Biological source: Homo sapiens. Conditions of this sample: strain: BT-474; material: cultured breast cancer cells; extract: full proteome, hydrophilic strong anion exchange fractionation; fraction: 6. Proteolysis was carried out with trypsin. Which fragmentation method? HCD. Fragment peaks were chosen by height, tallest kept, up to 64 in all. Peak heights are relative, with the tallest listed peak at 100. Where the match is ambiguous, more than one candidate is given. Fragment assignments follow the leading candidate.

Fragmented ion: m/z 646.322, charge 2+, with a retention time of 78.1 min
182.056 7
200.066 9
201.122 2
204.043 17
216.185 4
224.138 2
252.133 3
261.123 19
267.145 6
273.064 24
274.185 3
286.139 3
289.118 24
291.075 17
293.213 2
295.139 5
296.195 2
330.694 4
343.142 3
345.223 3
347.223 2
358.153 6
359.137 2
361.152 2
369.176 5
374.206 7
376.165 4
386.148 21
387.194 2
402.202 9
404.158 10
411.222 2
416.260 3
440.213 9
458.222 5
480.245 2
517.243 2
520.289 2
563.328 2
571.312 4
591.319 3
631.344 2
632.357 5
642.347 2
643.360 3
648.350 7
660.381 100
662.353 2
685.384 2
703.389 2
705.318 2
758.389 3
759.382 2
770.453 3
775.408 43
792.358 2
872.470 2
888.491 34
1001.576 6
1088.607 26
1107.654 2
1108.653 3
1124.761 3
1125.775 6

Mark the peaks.
y_2 (274.185) | y_3 (345.223) | y_4 (416.260) | y_5 (563.328) | y_6 (660.381) | y_6^2 (330.694) | y_7 (775.408) | y_8 (888.491) | y_9 (1001.576) | y_10 (1088.607) | b_1 (204.043) | b_2 (291.075) | b_3 (404.158) | b_4 (517.243) | y_6-NH3 (643.360) | b_2-H2O (273.064) | b_3-H2O (386.148) | a_3 (376.165) | int(SL) (201.122)

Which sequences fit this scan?
(carb)-C(cam)SLLDPFAAVR (90%)

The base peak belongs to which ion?
m/z 660.381 is due to y_6, that is, the last 6 residues (PFAAVR), charge 1+.

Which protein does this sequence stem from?
Dynein axonemal assembly factor 5 (DNAAF5, Q86Y56), residues 173 to 183.